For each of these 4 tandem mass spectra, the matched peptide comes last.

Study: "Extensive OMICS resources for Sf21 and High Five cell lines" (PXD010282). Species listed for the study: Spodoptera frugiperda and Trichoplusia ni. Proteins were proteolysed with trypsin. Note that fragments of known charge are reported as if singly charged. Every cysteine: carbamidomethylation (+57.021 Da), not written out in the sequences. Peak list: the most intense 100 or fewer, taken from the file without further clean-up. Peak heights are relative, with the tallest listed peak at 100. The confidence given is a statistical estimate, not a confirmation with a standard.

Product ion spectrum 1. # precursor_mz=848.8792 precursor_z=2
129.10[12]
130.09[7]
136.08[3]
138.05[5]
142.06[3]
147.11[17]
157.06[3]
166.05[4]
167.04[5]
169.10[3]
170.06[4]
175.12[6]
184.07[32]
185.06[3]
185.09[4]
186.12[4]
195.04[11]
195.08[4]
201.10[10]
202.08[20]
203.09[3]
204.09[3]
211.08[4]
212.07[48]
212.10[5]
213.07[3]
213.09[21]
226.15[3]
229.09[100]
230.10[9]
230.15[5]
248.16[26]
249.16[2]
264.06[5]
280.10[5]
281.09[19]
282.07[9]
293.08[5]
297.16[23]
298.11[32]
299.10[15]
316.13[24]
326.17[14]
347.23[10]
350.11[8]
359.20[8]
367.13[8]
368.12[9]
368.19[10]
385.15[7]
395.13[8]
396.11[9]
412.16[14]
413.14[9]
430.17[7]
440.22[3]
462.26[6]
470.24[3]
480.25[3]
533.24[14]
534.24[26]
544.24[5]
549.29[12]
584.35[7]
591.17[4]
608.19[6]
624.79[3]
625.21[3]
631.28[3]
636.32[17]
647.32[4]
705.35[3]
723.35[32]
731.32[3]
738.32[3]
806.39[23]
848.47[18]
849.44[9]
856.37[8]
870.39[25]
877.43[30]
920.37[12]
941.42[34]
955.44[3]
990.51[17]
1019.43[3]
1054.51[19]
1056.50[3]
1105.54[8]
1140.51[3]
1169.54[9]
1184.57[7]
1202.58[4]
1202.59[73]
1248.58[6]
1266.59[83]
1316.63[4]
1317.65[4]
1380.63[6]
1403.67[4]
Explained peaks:
147.11	y1
248.16	y2
347.23	y3
462.26	y4
549.29	y5
636.32	y6
723.35	y7
870.39	y8
941.42	y9
1054.51	y10
1169.54	y11
1266.59	y12
1380.63	y13
229.09	b2
316.13	b3
430.17	b4
129.10	y1-H2O
130.09	y1-NH3
230.15	y2-H2O
705.35	y7-H2O
806.39	y8-CH4SO
877.43	y9-CH4SO
990.51	y10-CH4SO
1105.54	y11-CH4SO
1202.59	y12-CH4SO
1248.58	y12-H2O
624.79	y12-H2O²⁺
1316.63	y13-CH4SO
1403.67	y14-CH4SO
211.08	b2-H2O
212.07	b2-NH3
298.11	b3-H2O
299.10	b3-NH3
412.16	b4-H2O
413.14	b4-NH3
201.10	a2
184.07	int. NS-H2O
202.08	int. NS
212.10	int. NP
213.09	int. PD
326.17	int. PDL
440.22	int. NPDL
544.24	int. PDLAM[Oxidation]
631.28	int. PDLAM[Oxidation]S
203.09	int. NS isotope
213.07	b2-NH3 isotope
230.10	b2 isotope
249.16	y2 isotope
Peptide: NNSNPDLAM[Oxidation]SSSDVTK at M+1 (prob. 99%)
Molecular formula: C66H110N20O30S
Calculated mass: 1694.7417 Da
Order not fixed by the main ion series: none

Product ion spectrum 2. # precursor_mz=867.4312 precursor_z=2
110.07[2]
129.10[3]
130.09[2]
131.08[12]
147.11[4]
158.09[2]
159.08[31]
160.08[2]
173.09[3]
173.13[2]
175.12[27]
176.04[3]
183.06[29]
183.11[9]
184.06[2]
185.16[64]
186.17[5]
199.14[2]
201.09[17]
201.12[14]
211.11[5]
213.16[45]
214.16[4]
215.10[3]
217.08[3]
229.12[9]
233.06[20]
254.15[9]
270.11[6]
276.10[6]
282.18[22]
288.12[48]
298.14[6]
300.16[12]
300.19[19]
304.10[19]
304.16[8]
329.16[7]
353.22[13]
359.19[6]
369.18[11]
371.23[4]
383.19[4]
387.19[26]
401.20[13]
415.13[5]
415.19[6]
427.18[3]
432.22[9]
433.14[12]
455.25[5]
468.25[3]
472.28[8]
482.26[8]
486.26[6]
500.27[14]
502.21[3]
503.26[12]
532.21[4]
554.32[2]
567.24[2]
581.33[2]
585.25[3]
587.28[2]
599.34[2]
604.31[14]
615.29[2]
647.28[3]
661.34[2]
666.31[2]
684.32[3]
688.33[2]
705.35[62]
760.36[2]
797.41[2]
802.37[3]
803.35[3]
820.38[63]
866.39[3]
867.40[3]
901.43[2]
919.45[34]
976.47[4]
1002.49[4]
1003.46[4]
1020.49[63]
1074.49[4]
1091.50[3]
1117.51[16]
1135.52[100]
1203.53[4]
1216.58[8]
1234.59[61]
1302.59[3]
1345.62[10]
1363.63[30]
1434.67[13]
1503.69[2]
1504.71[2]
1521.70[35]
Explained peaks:
175.12	y1
304.16	y2
432.22	y3
503.26	y4
604.31	y5
705.35	y6
820.38	y7
919.45	y8
1020.49	y9
1135.52	y10
1234.59	y11
1363.63	y12
1434.67	y13
1521.70	y14
213.16	b2
300.19	b3
371.23	b4
500.27	b5
599.34	b6
158.09	y1-NH3
587.28	y5-NH3
688.33	y6-NH3
802.37	y7-H2O
803.35	y7-NH3
901.43	y8-H2O
1002.49	y9-H2O
1003.46	y9-NH3
1117.51	y10-H2O
1216.58	y11-H2O
1345.62	y12-H2O
1503.69	y14-H2O
282.18	b3-H2O
353.22	b4-H2O
482.26	b5-H2O
581.33	b6-H2O
797.41	b8-H2O
185.16	a2
472.28	a5
131.08	int. SA-CO
159.08	int. SA
173.09	int. TA
173.13	int. LS-CO
183.11	int. LS-H2O
201.09	int. AE
201.12	int. LS
211.11	int. EV-H2O
215.10	int. VD
217.08	int. DT
229.12	int. EV
270.11	int. SAE-H2O
288.12	int. SAE
300.16	int. AEV
387.19	int. SAEV
401.20	int. LSAE
160.08	int. SA isotope
186.17	a2 isotope
214.16	b2 isotope
1504.71	y14-H2O isotope
Peptide: VLSAEVDTVDTTAQER (prob. 99%)
Molecular formula: C71H120N20O30
Calculated mass: 1732.8479 Da
Order not fixed by the main ion series: V1-L2

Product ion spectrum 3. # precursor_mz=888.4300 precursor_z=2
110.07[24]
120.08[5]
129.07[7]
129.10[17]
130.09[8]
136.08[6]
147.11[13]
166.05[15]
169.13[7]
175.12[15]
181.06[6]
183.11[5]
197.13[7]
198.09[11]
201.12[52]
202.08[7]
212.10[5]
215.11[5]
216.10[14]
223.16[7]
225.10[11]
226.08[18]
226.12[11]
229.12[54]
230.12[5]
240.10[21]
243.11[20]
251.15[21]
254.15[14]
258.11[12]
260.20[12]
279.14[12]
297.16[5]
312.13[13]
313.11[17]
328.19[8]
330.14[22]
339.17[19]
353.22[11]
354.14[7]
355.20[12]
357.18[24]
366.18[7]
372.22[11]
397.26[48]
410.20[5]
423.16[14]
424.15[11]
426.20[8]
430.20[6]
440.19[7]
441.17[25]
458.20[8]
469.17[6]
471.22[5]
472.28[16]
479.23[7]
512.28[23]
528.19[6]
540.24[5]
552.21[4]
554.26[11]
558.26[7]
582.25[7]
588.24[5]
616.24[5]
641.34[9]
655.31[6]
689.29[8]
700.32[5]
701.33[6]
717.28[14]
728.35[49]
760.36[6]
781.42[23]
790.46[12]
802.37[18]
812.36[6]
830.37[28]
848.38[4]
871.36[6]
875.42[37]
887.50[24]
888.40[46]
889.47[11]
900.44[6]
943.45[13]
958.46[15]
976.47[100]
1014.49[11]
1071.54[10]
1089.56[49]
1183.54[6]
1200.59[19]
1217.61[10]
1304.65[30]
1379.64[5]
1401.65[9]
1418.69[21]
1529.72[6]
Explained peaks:
147.11	y1
260.20	y2
397.26	y3
512.28	y4
728.35	y6
875.42	y7
976.47	y8
1089.56	y9
1217.61	y10
1304.65	y11
1418.69	y12
229.12	b2
357.18	b3
471.22	b4
558.26	b5
900.44	b8
129.10	y1-H2O
130.09	y1-NH3
958.46	y8-H2O
1071.54	y9-H2O
1200.59	y10-NH3
1401.65	y12-NH3
701.33	y12-NH3²⁺
1529.72	y13-NH3
339.17	b3-H2O
540.24	b5-H2O
201.12	a2
198.09	int. SQ-H2O
202.08	int. NS
215.11	int. QN-CO
216.10	int. SQ
223.16	int. HL-CO
240.10	int. EQ-H2O
243.11	int. QN
251.15	int. HL
258.11	int. EQ
312.13	int. QNS-H2O
330.14	int. QNS
366.18	int. DHL
458.20	int. QNSQ
469.17	int. SEDH
110.07	Imm-H
120.08	Imm-F
Peptide: VEQNSQITFSEDHLK at M+1 (prob. 90%)
Molecular formula: C76H119N21O28
Calculated mass: 1773.8533 Da
Order not fixed by the main ion series: V1-E2, S10-E11

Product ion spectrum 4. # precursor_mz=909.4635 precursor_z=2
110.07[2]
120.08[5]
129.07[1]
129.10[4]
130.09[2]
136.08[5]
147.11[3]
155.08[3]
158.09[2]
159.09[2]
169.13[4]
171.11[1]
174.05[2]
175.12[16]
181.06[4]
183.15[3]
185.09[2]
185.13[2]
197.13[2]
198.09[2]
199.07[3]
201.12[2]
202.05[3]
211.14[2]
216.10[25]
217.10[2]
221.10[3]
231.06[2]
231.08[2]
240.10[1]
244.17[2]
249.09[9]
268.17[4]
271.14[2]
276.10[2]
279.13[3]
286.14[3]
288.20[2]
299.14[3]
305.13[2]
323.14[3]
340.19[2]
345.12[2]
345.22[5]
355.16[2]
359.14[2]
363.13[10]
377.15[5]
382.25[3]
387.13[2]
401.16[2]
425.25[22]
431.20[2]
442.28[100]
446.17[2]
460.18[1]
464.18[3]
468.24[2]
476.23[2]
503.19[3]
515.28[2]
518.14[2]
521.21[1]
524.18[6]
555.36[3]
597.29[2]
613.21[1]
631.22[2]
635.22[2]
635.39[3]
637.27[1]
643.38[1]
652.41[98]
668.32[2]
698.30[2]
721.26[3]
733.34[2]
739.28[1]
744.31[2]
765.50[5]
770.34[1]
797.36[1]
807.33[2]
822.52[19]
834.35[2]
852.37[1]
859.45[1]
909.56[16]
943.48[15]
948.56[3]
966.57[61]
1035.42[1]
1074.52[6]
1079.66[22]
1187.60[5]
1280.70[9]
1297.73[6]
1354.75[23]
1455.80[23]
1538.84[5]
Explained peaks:
175.12	y1
288.20	y2
345.22	y3
442.28	y4
555.36	y5
652.41	y6
765.50	y7
822.52	y8
966.57	y10
1079.66	y11
1297.73	y12
1354.75	y13
1455.80	y14
216.10	b2
363.13	b3
464.18	b4
521.21	b5
739.28	b6
158.09	y1-NH3
425.25	y4-NH3
635.39	y6-NH3
948.56	y10-H2O
1280.70	y12-NH3
1538.84	y15-CH4SO
198.09	b2-H2O
199.07	b2-NH3
299.14	b3-CH4SO
345.12	b3-H2O
446.17	b4-H2O
503.19	b5-H2O
721.26	b6-H2O
834.35	b7-H2O
1035.42	b10-H2O
155.08	int. PG
171.11	int. LG
183.15	int. IP-CO
211.14	int. IP
221.10	int. M[Oxidation]T-CO
231.08	int. M[Oxidation]T-H2O
249.09	int. M[Oxidation]T
268.17	int. GIP
276.10	int. QM[Oxidation]
359.14	int. QM[Oxidation]T-H2O
377.15	int. QM[Oxidation]T
524.18	int. M[Oxidation]TGW[Dioxidation]
159.09	Imm-W
217.10	b2 isotope
Peptide: SQM[Oxidation]TGW[Dioxidation]LGSGIPIPGLR (prob. 90%)
Molecular formula: C79H128N22O25S
Calculated mass: 1816.9142 Da
Order not fixed by the main ion series: S1-Q2, G8-S9